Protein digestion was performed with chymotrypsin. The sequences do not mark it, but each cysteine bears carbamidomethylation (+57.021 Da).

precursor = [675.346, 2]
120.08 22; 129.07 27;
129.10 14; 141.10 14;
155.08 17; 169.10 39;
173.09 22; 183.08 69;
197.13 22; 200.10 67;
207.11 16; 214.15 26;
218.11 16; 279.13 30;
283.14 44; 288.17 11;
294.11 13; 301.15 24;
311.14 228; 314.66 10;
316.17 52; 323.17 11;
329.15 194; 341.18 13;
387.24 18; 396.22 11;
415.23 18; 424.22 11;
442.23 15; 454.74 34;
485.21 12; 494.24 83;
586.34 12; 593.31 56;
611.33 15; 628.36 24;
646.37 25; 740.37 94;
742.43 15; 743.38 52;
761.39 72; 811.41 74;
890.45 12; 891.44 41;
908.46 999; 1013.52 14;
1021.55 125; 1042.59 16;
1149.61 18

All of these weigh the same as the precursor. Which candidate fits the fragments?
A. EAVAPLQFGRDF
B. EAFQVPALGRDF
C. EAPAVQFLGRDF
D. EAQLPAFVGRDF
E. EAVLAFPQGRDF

Answer: D (EAQLPAFVGRDF). b and y ions matched: 2 for A, 3 for B, 3 for C, 10 for D and 2 for E.

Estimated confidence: 99%
Marked peaks:
ion	m/z
imm F	120.08
int PA-CO	141.10
int PA	169.10
a2	173.09
b2-H2O	183.08
int AQ	200.10
a3	301.15
b3-H2O	311.14
int PAF	316.17
b3	329.15
int PAFV	415.23
b4-H2O	424.22
b4	442.23
y8++	454.74
y4	494.24
y5	593.31
int PAFVGR	628.36
y6	740.37
y7	811.41
y8-H2O	890.45
y8-NH3	891.44
y8	908.46
y9	1021.55
y10	1149.61